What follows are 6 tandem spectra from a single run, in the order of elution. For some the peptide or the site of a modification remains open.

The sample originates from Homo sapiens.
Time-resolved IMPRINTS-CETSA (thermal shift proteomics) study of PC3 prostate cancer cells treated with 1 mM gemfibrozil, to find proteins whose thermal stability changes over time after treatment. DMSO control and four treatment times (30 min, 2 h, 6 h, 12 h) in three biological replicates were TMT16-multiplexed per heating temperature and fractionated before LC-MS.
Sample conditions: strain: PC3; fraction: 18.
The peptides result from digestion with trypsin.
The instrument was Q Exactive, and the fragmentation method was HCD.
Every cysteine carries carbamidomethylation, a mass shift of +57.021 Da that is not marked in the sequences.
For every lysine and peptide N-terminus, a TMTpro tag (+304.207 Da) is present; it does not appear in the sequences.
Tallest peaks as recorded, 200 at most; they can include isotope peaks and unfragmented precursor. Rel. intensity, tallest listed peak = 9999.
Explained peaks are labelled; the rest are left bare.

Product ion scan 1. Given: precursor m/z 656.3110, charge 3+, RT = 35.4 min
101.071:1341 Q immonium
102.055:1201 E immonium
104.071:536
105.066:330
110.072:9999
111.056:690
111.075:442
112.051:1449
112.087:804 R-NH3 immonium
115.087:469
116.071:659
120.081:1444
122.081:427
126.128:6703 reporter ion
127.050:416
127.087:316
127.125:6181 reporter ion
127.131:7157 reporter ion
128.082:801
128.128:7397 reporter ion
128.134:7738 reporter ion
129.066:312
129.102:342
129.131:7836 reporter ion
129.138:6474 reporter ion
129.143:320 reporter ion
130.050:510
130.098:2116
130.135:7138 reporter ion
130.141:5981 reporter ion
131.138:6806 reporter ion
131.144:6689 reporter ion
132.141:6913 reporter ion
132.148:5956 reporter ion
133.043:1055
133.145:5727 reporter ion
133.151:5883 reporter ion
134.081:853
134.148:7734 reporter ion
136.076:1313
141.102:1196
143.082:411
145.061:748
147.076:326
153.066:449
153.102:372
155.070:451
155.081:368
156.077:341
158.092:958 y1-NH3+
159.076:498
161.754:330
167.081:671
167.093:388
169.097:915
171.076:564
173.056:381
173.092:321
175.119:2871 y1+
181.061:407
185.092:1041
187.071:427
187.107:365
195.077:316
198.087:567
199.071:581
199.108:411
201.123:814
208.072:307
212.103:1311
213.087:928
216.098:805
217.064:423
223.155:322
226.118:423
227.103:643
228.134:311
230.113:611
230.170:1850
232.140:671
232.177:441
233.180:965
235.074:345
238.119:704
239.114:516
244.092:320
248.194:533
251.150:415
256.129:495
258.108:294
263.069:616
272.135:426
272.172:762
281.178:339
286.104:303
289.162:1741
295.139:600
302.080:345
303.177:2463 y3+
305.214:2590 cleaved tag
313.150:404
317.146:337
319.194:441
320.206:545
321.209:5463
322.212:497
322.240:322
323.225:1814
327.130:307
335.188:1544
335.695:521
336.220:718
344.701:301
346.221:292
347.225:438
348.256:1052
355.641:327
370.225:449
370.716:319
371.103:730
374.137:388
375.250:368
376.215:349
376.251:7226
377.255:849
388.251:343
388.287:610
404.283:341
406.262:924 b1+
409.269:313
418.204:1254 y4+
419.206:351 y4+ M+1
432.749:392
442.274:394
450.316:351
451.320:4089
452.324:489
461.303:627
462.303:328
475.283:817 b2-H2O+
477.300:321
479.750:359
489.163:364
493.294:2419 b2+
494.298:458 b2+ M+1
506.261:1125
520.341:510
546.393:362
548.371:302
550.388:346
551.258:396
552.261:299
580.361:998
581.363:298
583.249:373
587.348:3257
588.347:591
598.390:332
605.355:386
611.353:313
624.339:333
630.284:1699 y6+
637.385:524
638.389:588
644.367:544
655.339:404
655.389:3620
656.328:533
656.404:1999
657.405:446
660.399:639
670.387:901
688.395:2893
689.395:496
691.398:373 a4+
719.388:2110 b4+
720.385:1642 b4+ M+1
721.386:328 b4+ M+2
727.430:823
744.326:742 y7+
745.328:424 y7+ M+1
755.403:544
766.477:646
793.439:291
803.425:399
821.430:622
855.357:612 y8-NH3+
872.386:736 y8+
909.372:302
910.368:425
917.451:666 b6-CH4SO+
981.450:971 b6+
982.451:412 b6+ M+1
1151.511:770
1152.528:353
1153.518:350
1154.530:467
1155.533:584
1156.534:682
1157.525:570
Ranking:
#1 TSPEM[Oxidation]DIQNPDDGAR as its M+1 isotope (confidence 0.99)
Backbone bonds with an ion: 10 of 14
Neutral mass: 1965.911 Da (M+1 peak)

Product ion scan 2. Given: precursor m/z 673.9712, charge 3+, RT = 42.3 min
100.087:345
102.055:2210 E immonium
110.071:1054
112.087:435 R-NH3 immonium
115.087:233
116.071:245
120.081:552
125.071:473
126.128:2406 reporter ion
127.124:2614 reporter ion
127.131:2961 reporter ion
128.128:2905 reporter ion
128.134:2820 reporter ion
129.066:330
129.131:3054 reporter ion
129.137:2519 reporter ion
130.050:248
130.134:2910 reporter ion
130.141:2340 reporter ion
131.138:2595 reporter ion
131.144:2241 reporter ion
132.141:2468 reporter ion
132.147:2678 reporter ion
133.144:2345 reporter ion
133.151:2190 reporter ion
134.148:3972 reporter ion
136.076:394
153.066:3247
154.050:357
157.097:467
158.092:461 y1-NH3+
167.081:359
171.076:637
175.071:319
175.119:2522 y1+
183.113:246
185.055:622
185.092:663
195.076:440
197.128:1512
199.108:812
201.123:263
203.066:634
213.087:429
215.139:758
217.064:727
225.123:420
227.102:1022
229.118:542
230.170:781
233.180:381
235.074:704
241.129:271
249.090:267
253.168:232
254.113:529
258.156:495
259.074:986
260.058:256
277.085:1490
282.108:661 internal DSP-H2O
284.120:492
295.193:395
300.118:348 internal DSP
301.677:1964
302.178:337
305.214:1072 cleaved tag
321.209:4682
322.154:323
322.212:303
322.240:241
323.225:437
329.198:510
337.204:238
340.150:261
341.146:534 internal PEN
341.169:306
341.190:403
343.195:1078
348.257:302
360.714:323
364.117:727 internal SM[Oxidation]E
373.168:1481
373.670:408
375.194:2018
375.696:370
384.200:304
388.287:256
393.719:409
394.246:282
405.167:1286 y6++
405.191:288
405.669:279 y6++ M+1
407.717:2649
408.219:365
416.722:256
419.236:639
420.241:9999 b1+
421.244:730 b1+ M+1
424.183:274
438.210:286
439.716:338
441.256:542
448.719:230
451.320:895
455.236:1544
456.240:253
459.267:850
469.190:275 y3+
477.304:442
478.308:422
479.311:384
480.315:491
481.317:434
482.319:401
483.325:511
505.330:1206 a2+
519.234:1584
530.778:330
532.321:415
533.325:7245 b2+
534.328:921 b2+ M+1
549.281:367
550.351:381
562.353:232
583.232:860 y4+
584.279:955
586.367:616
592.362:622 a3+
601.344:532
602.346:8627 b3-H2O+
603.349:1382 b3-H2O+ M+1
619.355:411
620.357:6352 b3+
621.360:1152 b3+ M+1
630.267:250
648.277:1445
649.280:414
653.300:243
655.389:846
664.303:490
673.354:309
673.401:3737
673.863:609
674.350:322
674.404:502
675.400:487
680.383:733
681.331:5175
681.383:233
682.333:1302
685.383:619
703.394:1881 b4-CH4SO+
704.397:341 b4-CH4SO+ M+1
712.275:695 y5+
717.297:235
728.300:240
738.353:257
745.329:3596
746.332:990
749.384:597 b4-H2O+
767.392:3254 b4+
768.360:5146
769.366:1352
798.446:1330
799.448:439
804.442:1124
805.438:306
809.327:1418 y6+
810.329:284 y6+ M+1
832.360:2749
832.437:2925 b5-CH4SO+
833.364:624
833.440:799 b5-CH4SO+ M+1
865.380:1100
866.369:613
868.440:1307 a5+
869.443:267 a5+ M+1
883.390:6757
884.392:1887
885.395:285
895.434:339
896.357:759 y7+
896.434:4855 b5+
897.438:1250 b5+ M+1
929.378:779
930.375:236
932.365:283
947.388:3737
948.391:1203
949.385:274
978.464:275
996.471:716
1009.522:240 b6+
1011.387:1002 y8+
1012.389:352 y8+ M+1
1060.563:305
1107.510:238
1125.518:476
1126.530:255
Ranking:
#1 DISM[Oxidation]EIDSPENM[Dioxidation]MR (confidence 0.50)
#2 DISM[Oxidation]EIDSPENMM[Dioxidation]R (confidence 0.35)
Neutral mass: 2018.892 Da

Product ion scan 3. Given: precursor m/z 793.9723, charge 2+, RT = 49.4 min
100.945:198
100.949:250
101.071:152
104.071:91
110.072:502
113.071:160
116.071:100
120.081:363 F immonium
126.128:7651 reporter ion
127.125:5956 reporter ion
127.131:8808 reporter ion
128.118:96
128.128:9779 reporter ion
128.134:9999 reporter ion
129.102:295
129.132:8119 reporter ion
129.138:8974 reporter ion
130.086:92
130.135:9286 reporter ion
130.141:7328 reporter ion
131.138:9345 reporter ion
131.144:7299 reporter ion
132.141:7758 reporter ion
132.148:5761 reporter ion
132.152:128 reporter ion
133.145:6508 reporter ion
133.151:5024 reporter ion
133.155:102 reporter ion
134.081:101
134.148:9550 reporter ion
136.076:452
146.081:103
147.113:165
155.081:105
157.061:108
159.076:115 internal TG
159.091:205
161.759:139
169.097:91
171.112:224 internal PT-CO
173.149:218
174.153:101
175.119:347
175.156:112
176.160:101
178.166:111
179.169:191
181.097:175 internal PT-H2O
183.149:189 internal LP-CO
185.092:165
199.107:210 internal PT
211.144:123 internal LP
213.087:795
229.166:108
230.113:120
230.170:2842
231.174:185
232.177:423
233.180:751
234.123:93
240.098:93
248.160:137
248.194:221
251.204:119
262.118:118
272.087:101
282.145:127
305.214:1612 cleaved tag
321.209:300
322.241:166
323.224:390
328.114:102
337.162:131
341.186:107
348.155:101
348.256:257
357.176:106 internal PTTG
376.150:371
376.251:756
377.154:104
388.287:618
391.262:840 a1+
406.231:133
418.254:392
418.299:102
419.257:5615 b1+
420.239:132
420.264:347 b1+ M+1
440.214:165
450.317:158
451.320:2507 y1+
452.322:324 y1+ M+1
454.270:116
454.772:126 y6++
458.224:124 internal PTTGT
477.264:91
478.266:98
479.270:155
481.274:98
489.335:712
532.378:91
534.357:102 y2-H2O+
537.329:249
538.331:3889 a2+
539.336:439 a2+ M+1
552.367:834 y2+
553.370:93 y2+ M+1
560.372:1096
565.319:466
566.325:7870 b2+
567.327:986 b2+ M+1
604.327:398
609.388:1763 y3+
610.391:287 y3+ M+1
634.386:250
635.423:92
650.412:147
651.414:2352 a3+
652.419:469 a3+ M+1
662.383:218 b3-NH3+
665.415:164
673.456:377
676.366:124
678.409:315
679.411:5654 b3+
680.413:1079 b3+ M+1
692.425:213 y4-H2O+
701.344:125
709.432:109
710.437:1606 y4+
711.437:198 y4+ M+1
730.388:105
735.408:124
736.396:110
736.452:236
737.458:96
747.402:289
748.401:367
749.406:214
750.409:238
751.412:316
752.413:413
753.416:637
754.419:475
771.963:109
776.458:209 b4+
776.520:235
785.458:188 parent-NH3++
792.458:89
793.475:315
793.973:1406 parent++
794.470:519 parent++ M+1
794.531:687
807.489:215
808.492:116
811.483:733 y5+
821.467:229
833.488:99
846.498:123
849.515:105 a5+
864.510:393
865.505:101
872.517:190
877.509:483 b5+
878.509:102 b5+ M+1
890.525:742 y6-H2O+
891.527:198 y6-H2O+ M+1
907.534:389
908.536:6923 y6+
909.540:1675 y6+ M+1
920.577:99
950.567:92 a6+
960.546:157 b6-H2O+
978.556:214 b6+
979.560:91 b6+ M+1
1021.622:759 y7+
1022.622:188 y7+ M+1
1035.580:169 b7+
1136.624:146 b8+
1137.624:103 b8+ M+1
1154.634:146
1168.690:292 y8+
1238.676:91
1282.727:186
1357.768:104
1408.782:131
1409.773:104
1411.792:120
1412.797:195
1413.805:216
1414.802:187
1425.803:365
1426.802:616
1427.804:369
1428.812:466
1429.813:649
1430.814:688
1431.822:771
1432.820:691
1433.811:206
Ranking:
#1 NFLPTTGTK (confidence 0.99)
Backbone bonds with an ion: 8 of 8
Neutral mass: 1585.930 Da

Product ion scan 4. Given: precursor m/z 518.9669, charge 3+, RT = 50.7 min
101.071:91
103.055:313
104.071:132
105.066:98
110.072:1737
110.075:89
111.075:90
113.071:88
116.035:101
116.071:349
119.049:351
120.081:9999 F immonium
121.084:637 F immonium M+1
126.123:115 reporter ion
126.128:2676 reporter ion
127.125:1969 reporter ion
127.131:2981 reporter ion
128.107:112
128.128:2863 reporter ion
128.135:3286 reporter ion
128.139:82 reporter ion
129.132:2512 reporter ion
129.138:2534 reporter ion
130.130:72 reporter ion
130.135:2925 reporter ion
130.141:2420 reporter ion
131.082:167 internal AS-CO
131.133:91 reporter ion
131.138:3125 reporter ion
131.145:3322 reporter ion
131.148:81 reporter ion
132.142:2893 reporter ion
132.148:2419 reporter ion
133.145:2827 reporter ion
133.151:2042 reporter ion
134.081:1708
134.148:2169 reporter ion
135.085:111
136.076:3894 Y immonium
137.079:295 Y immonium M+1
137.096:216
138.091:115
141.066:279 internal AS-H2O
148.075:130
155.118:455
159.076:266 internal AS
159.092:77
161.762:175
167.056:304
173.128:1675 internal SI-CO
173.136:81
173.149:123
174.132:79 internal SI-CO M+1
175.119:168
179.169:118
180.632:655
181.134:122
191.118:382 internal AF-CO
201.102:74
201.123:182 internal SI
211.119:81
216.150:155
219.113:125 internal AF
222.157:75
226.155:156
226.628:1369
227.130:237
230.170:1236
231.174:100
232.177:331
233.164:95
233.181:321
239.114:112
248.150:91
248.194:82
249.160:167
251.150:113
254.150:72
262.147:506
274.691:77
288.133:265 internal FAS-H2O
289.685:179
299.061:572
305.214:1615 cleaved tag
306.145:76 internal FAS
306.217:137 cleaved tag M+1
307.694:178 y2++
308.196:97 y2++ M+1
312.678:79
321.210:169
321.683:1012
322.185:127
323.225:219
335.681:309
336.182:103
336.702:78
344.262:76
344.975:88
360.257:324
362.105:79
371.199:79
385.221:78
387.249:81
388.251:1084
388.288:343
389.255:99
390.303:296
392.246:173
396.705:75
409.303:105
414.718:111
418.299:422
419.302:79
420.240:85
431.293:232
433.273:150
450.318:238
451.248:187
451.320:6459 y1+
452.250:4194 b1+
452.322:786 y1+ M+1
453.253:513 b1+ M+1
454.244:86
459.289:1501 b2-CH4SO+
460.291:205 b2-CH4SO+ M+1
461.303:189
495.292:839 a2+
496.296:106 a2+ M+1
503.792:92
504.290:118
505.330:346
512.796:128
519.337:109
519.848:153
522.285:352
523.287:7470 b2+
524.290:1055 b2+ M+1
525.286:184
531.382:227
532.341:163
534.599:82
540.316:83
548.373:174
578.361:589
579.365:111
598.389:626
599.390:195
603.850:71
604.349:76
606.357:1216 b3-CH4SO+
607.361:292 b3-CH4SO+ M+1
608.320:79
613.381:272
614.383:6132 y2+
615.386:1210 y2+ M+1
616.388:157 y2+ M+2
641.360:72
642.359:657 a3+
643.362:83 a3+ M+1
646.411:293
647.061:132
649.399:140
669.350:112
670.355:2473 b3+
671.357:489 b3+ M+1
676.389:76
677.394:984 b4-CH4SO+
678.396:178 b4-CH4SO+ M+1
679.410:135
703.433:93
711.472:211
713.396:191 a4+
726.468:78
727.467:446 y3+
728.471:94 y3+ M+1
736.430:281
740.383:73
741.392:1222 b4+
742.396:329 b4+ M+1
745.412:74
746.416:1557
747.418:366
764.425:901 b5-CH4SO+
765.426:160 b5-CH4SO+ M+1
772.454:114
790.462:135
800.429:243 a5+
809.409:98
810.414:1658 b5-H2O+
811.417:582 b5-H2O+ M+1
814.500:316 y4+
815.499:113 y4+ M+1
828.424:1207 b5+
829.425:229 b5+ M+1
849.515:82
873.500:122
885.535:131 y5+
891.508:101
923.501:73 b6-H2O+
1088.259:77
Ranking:
#1 M[Oxidation]AFASIYK (confidence 0.99)
Backbone bonds with an ion: 7 of 7
Neutral mass: 1553.879 Da

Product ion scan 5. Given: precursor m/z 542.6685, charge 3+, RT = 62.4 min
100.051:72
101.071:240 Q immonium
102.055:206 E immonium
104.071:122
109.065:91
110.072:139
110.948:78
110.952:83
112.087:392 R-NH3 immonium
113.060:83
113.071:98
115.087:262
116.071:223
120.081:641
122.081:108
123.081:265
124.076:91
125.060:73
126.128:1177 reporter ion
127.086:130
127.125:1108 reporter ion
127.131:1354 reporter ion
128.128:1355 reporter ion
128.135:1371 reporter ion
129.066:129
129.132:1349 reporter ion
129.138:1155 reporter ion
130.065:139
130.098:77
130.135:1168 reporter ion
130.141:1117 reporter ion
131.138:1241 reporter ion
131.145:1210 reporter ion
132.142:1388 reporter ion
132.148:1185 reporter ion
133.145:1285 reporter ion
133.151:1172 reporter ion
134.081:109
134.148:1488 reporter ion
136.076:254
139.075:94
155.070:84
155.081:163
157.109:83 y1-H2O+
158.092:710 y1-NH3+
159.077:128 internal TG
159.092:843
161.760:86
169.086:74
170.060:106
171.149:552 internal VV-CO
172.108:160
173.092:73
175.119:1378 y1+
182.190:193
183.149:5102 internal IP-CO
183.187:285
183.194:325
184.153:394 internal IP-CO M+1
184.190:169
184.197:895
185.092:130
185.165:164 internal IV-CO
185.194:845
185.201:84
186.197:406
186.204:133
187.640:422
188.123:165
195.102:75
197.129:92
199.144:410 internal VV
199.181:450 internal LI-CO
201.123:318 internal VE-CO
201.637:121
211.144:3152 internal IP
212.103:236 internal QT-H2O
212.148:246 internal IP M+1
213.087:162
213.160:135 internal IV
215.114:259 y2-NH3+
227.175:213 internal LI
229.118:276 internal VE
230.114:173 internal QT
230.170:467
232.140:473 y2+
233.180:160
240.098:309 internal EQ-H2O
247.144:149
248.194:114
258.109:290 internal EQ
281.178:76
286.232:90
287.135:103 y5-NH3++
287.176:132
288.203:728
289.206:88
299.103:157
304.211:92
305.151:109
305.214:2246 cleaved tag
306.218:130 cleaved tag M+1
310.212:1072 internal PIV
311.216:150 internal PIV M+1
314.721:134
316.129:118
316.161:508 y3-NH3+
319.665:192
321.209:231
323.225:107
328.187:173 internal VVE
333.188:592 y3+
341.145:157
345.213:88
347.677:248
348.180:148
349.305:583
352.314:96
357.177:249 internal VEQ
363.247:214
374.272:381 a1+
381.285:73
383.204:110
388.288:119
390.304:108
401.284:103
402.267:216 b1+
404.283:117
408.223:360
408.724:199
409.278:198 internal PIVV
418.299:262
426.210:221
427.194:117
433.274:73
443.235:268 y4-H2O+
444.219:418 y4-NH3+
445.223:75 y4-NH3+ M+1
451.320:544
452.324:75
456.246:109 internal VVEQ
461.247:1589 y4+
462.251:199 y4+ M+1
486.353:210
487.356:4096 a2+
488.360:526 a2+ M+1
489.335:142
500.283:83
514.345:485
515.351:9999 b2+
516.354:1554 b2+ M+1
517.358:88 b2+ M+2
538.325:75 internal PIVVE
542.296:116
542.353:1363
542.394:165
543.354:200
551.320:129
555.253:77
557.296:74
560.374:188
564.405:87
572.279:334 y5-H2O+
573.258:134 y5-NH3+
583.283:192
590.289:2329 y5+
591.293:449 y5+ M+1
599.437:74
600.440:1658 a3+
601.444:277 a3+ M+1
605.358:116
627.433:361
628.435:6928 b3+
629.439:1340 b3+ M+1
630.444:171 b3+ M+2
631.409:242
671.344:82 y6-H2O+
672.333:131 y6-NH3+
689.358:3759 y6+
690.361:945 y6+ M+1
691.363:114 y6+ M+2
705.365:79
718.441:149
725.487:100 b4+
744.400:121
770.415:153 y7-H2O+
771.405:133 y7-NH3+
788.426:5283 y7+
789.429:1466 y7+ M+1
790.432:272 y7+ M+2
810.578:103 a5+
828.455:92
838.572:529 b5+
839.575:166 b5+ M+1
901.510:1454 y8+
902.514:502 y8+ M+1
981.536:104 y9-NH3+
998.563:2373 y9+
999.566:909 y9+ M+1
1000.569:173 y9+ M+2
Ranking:
#1 PLIPIVVEQTGR (confidence 0.99)
Backbone bonds with an ion: 11 of 11
Neutral mass: 1624.984 Da

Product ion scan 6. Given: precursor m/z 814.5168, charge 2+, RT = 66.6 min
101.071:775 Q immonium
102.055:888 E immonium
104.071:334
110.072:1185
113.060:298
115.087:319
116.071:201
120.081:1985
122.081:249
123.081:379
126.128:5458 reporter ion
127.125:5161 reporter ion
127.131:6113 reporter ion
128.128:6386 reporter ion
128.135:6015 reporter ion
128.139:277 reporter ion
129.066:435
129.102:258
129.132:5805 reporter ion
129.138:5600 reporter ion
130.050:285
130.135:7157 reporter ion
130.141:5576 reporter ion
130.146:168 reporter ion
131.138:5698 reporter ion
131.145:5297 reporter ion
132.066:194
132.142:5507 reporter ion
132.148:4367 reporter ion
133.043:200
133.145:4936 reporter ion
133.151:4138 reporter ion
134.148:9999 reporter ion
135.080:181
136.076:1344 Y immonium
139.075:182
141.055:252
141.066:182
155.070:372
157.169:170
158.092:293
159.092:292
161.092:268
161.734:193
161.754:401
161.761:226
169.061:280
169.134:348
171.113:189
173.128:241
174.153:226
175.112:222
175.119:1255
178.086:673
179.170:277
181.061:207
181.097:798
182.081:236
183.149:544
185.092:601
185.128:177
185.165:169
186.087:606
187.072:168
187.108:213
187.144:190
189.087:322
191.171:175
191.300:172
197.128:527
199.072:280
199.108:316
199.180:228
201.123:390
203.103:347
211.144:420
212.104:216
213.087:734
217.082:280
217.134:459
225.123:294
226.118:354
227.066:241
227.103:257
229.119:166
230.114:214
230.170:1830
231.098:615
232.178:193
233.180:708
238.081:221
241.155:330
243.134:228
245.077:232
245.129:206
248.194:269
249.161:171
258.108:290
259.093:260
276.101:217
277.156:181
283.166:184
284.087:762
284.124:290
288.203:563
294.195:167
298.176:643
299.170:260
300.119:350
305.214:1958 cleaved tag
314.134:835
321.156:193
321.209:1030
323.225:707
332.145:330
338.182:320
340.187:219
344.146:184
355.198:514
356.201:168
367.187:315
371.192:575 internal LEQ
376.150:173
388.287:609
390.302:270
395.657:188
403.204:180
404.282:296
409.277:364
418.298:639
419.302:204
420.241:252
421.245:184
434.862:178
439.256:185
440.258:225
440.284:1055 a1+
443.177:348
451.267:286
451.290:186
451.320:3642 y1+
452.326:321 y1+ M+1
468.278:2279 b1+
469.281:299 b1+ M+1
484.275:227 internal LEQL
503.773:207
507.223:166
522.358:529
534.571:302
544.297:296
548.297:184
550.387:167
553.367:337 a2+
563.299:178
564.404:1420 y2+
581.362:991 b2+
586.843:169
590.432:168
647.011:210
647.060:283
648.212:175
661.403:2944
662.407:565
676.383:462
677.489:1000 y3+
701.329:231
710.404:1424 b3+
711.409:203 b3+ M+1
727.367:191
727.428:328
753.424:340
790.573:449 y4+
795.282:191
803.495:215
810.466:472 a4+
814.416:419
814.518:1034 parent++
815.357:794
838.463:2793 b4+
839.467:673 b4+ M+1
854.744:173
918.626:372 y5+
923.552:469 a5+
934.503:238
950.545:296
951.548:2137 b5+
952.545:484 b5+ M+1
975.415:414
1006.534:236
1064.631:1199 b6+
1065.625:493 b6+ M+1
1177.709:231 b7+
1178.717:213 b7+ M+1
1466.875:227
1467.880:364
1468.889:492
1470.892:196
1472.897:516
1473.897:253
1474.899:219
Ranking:
#1 YLEQLILK (confidence 0.99)
Backbone bonds with an ion: 7 of 7
Neutral mass: 1627.019 Da